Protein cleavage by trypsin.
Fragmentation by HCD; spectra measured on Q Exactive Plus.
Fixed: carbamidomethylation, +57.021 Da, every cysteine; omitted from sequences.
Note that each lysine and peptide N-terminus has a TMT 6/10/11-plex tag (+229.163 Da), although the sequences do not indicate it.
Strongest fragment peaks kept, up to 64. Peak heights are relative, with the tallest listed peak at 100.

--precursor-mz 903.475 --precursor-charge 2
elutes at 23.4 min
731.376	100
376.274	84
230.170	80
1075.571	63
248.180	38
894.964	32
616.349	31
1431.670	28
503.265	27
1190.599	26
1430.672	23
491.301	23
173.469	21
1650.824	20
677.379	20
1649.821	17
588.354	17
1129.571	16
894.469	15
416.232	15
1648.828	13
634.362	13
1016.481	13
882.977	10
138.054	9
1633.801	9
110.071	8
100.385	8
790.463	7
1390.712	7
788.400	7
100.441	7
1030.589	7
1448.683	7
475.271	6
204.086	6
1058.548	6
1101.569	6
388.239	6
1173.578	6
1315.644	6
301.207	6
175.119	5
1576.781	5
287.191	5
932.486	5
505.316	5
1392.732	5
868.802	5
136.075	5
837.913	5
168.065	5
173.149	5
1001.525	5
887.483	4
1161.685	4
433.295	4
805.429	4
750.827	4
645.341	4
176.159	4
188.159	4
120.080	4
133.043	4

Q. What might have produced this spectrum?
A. GESIN(+0.98)GNNLWDK
Probability: 99%
Other candidates: none found

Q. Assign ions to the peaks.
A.
* 376.274 = y1
* 491.301 = y2
* 677.379 = y3
* 790.463 = y4
* 1075.571 = y7
* 1190.599 = y8
* 1390.712 = y10
* 287.191 = b1
* 416.232 = b2
* 503.265 = b3
* 616.349 = b4
* 731.376 = b5
* 788.400 = b6
* 1016.481 = b8
* 1129.571 = b9
* 1315.644 = b10
* 1430.672 = b11
* 887.483 = y5-NH3
* 1001.525 = y6-NH3
* 1058.548 = y7-NH3
* 1173.578 = y8-NH3
* 388.239 = a2
* 475.271 = a3
* 588.354 = a4
* 1101.569 = a9
* 894.469 = precursor-H2O++
* 894.964 = precursor-NH3++
* 230.170 = tag ion
* 1431.670 = b11 iso1

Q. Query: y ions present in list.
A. y1, y2, y3, y4, y7, y8 and y10.